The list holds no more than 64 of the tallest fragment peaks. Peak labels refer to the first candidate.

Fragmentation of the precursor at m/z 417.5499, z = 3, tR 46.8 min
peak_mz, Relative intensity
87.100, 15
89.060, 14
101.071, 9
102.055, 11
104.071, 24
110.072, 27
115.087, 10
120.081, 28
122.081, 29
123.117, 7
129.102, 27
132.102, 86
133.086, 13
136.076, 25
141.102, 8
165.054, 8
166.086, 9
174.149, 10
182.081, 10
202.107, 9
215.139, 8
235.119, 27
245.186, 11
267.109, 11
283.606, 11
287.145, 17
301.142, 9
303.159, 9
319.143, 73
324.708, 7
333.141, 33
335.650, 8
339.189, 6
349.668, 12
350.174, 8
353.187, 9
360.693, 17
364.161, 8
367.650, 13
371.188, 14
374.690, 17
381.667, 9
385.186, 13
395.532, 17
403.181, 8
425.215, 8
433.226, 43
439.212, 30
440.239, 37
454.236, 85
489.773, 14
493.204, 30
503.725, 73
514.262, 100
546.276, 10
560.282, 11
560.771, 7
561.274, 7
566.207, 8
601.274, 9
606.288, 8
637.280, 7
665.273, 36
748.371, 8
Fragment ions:
y1: 132.102
y2: 245.186
b4: 514.262
b6: 748.371
b6^2: 374.690
b7^2: 439.212
y9-NH3^2: 560.771
a2: 215.139
internal PHE: 364.161
internal PHEE: 493.204
internal PHEEI: 606.288
Imm-E: 102.055
Imm-H: 110.072
y9-NH3^2+i: 561.274
Hits:
* LERDPHEEIL [99%]
Modified residues: none
Precursor mass error: -1.9 ppm
Bonds covered: 5 of 9
Taxon: Homo sapiens
Precursor neutral mass: 1249.628 Da

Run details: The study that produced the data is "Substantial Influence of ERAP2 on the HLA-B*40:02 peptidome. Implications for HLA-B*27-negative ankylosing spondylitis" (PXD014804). Source species: Homo sapiens. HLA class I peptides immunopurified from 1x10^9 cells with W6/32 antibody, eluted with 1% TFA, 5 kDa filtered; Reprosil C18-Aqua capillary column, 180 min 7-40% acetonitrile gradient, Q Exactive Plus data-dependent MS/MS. Undigested sample; no protease applied. Peptide fragmentation: HCD.